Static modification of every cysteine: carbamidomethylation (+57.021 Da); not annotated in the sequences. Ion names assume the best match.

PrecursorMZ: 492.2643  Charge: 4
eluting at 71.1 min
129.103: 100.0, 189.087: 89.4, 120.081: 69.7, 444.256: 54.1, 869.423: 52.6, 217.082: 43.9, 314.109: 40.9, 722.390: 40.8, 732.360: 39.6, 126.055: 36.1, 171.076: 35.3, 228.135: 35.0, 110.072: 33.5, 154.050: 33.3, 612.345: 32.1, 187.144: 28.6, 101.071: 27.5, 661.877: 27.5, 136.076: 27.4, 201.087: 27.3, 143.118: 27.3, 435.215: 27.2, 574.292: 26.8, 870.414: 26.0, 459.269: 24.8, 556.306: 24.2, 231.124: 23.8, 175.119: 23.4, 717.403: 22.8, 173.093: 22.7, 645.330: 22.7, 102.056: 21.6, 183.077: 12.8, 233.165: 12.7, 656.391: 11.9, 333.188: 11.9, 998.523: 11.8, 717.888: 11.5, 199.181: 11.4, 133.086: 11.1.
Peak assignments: y1 = 175.119 | y4 = 459.269 | y5 = 574.292 | y6 = 645.330 | y7 = 732.360 | y8 = 869.423 | y8(2+) = 435.215 | y11(2+) = 612.345 | y12(2+) = 661.877 | b2 = 217.082 | y13-NH3(2+) = 717.403 | a2 = 189.087 | Q immonium = 101.071 | E immonium = 102.056 | H immonium = 110.072
Best match: SEEAVQVLIKHSADVNAR
P(correct): 75%
Lower-ranked matches: SEEAVQVLLKHSADVNAR (prob. 25%)
Mass alone cannot separate the I and L versions.

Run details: The biological material was derived from Homo sapiens. The study maps proteome changes in primary human peripheral blood mononuclear cells after inflammatory stimulation and after additional treatment with the anti-inflammatory drug dexamethasone. This dataset holds only the cytoplasmic protein fractions of stimulated, dexamethasone-treated cells from three donors, each measured in several runs. Cleaved with trypsin. Acquired with HCD fragmentation.